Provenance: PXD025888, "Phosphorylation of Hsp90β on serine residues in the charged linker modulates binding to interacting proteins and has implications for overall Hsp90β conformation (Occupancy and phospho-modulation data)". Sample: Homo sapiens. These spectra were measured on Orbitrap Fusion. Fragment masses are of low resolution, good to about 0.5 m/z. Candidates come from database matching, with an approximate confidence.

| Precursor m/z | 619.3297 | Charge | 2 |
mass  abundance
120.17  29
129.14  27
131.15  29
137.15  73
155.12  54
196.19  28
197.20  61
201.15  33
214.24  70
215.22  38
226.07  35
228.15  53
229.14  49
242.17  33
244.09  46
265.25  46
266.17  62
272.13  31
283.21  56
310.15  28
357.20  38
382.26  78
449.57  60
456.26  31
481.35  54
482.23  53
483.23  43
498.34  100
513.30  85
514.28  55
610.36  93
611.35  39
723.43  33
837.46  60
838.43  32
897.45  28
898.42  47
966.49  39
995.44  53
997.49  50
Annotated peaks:
* 155.12 = y1+
* 283.21 = y2+
* 382.26 = y3+
* 481.35 = y4+
* 723.43 = y6+
* 837.46 = y7+
* 966.49 = y8+
* 272.13 = b3+
* 137.15 = y1-H2O+
* 244.09 = a3+
* 838.43 = y7+ M+1
Rank 1: GDVENIEVVQK[+8.0142]
Confidence in the match: very strong
Molecular formula: C46[13C]6H88N12[15N]2O20
Precursor mass error: +0.6 ppm
Share of listed intensity explained: 29%
From protein: Leucine-rich PPR motif-containing protein, mitochondrial (LRPPRC, P42704)
Species: Homo sapiens
Order taken from the database: G1-V3, I6-E7